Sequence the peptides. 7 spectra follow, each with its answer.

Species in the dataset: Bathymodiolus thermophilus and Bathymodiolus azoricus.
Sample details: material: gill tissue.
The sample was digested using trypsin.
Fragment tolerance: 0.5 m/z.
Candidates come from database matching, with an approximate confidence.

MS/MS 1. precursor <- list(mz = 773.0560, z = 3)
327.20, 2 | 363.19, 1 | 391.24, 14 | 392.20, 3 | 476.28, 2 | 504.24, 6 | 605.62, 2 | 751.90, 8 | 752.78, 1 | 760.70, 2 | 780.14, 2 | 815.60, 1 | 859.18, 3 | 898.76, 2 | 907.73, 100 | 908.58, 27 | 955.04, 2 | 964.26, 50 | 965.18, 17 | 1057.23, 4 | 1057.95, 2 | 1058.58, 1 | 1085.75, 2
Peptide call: M[+15.9949]GWLPSAPQFEENPLEVTKK, 90%
Formula: C105H161N25O32S; Theoretical neutral mass: 2316.1460 Da; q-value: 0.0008; Neutral mass: 2316.146 Da
Peak assignments: {"y16 2+": 907.73, "y17 2+": 964.26, "b3": 391.24, "b4": 504.24, "y18 2+": 1057.23, "b3 iso1": 392.20, "y15 2+": 859.18}

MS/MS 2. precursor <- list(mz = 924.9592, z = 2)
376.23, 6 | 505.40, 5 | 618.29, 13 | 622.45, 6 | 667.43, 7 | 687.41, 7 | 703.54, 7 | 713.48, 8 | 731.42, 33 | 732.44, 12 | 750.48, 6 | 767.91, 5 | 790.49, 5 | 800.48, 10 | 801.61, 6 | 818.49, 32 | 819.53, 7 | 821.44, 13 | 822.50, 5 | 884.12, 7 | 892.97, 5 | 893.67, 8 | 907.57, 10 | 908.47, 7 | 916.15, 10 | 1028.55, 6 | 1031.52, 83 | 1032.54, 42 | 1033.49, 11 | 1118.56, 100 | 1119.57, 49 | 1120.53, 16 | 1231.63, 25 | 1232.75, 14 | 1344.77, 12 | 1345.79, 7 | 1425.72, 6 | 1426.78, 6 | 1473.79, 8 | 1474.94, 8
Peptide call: M[+15.9949]EVELLSPIAM[+15.9949]EEGLR, 90%
Formula: C78H133N19O28S2; Theoretical neutral mass: 1847.9009 Da; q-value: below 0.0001; Neutral mass: 1847.904 Da
Peak assignments: {"y10": 1118.56, "y9": 1031.52, "y10 iso1": 1119.57, "y9 iso1": 1032.54, "b6": 731.42, "b7": 818.49, "y11": 1231.63, "y11 iso1": 1232.75, "b5": 618.29, "y7": 821.44, "y12": 1344.77, "b6 iso1": 732.44, "b7-H2O": 800.48, "prec-H2O 2+": 916.15, "b6-H2O": 713.48, "y13": 1473.79, "y13 iso1": 1474.94, "b7 iso1": 819.53, "y12 iso1": 1345.79, "b3": 376.23, "y6": 750.48, "b9": 1028.55, "b7-H2O iso1": 801.61, "b4": 505.40, "y7 iso1": 822.50, "a7": 790.49}

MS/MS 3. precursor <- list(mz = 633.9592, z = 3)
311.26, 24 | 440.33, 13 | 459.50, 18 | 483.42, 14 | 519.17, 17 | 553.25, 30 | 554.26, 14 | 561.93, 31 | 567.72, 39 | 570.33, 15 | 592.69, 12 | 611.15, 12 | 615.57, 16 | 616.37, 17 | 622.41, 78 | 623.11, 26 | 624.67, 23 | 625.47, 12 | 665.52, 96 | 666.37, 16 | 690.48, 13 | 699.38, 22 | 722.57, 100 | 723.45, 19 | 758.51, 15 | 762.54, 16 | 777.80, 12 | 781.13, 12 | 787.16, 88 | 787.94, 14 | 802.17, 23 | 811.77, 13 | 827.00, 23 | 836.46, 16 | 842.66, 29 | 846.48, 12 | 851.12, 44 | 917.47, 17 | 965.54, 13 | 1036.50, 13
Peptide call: QAQENPWEAFEATHNK, 99%
Formula: C83H118N24O28; Theoretical neutral mass: 1898.8547 Da; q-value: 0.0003; Neutral mass: 1898.856 Da
Peak assignments: {"y12 2+": 722.57, "y11 2+": 665.52, "y13 2+": 787.16, "y14 2+": 851.12, "y14 3+": 567.72, "b5-H2O or y5-NH3": 553.25, "y6": 699.38, "y8 2+": 459.50, "y8": 917.47, "b7-H2O": 836.46, "y5": 570.33, "b8-H2O 2+": 483.42, "b9-H2O": 1036.50, "y7": 846.48}

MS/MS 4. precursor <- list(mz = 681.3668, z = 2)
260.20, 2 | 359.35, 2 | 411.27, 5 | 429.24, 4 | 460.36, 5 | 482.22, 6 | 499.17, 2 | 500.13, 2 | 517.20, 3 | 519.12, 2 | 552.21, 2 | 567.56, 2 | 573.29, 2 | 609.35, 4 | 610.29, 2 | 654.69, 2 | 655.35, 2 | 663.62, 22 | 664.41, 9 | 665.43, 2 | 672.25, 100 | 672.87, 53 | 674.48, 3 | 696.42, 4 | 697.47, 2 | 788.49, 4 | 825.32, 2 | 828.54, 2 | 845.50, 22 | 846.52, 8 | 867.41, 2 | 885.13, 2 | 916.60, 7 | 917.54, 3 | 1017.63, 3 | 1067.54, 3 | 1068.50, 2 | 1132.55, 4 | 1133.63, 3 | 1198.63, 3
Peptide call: QTDTAGNTLTVIK, 99%
Formula: C57H100N16O22; Theoretical neutral mass: 1360.7198 Da; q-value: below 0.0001; Neutral mass: 1360.719 Da
Peak assignments: {"prec-H2O 2+": 672.25, "y8": 845.50, "y8 iso1": 846.52, "y9": 916.60, "y4": 460.36, "b4-NH3": 429.24, "y11": 1132.55, "y7": 788.49, "y11 iso1": 1133.63, "y9 iso1": 917.54, "b12-NH3": 1198.63, "y10": 1017.63, "b5": 517.20, "y6": 674.48, "y3": 359.35, "y2": 260.20}

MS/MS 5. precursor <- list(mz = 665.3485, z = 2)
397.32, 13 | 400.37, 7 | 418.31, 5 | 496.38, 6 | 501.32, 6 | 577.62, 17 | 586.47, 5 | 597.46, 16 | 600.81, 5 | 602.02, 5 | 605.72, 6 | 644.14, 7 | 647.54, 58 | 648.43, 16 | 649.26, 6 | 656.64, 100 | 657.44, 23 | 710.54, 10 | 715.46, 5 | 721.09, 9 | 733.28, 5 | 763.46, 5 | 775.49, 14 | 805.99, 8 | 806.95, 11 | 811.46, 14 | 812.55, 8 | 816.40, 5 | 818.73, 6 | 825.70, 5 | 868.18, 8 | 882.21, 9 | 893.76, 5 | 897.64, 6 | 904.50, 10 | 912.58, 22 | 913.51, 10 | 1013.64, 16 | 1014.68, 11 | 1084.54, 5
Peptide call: TGSATTTLTVSYK, 99%
Formula: C57H96N14O22; Theoretical neutral mass: 1328.6824 Da; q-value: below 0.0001; Neutral mass: 1328.682 Da
Peak assignments: {"prec-H2O 2+": 656.64, "y8": 912.58, "y11-H2O 2+": 577.62, "y5": 597.46, "y9": 1013.64, "y7": 811.46, "y3": 397.32, "y9 iso1": 1014.68, "y8 iso1": 913.51, "y6": 710.54, "y7 iso1": 812.55, "b5-H2O": 400.37, "y4": 496.38, "b6-H2O": 501.32, "b5": 418.31, "y11 2+": 586.47, "b8-H2O": 715.46, "y10": 1084.54}

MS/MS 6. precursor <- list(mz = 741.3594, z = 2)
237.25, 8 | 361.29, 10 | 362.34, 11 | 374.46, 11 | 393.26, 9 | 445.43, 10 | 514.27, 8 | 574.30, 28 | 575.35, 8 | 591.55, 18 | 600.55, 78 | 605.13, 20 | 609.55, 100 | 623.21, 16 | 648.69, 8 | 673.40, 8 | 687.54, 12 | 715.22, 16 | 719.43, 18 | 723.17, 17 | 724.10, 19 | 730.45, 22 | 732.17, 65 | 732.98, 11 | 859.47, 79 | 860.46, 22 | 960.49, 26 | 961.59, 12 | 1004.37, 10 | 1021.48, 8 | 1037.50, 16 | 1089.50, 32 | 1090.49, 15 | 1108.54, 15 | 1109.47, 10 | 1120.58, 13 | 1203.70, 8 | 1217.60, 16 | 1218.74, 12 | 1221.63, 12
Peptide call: TYQETGDIEALNK, 99%
Formula: C63H100N16O25; Theoretical neutral mass: 1480.7046 Da; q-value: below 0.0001; Neutral mass: 1480.704 Da
Peak assignments: {"y11 2+": 609.55, "y8": 859.47, "y11-H2O 2+": 600.55, "prec-H2O 2+": 732.17, "y10": 1089.50, "y5": 574.30, "y9": 960.49, "y8 iso1": 860.46, "b9": 1037.50, "b5": 623.21, "y11": 1217.60, "b10": 1108.54, "b11": 1221.63, "y6": 687.54, "y9 iso1": 961.59, "y11 iso1": 1218.74, "y4": 445.43, "b10 iso1": 1109.47, "b3": 393.26, "y5 iso1": 575.35, "a2": 237.25}

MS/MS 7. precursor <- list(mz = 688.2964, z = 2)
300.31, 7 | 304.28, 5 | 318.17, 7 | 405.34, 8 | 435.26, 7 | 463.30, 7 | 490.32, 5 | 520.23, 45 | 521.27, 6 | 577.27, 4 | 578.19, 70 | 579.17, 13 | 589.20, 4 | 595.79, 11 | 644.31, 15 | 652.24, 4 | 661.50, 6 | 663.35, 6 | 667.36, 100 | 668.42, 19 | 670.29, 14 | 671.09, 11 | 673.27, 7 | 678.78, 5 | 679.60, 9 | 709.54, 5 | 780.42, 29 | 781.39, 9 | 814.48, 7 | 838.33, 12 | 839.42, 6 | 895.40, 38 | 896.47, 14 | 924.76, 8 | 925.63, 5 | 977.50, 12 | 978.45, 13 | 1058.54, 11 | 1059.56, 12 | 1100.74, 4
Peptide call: EGMYDIFDTER, 99%
Formula: C59H86N14O22S; Theoretical neutral mass: 1374.5762 Da; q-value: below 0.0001; Neutral mass: 1374.578 Da
Peak assignments: {"y5": 667.36, "b5-H2O": 578.19, "y4": 520.23, "y7": 895.40, "y6": 780.42, "y5 iso1": 668.42, "y7 iso1": 896.47, "b5-H2O iso1": 579.17, "b7-H2O": 838.33, "y8": 1058.54, "y6 iso1": 781.39, "prec-H2O 2+": 679.60, "y3": 405.34, "b4-H2O": 463.30, "b3": 318.17, "y4 iso1": 521.27, "b7-H2O iso1": 839.42, "y2": 304.28}